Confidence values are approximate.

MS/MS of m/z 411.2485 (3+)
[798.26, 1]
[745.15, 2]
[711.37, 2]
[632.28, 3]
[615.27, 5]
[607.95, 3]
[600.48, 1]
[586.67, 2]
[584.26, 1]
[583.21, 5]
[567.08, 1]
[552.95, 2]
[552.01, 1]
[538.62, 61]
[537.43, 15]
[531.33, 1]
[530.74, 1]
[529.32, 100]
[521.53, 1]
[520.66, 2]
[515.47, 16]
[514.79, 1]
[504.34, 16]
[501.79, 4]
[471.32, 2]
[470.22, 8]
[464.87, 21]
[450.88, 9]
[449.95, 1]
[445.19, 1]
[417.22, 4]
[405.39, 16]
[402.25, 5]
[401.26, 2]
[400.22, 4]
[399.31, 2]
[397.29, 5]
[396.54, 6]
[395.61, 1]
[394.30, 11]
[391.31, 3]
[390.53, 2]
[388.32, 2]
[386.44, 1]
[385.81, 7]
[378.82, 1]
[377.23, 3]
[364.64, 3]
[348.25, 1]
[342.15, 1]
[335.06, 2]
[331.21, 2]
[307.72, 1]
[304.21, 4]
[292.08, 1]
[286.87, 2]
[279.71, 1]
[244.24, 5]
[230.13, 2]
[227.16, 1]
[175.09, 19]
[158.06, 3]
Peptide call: [TMT6plex]-TRLQSLER - almost certain, 99%
PTMs: a TMT 6/10/11-plex tag on the N-terminus | Intensity explained: 48% | Backbone bonds with an ion: 5 of 7 | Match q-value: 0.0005 | Species: Mus musculus
Identified fragments: 175.09 is y(1), 304.21 is y(2), 417.22 is y(3), 504.34 is y(4), 632.28 is y(5), 464.87 is b(6)²⁺, 529.32 is b(7)²⁺, 158.06 is y(1)-NH3, 400.22 is y(3)-NH3, 470.22 is b(2)-NH3, 405.39 is parent-H2O³⁺, 471.32 is b(2)-NH3 13C

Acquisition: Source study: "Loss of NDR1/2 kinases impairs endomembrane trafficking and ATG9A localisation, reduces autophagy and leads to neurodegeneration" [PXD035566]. The origin of the sample is Mus musculus. The sample: strain: C57BL/6J background; material: hippocampus; time: postnatal day 20; extract: total proteome (phospho-enrichment flow-through), high-pH reversed-phase fraction; tmt mix: 5 control and 5 Ndr1/2 double knockout hippocampi; fraction: high-pH fraction 4. The digesting enzyme was trypsin. Mass spectrometer Orbitrap Eclipse, fragmentation CID. Fragment m/z values are accurate only to about 0.5.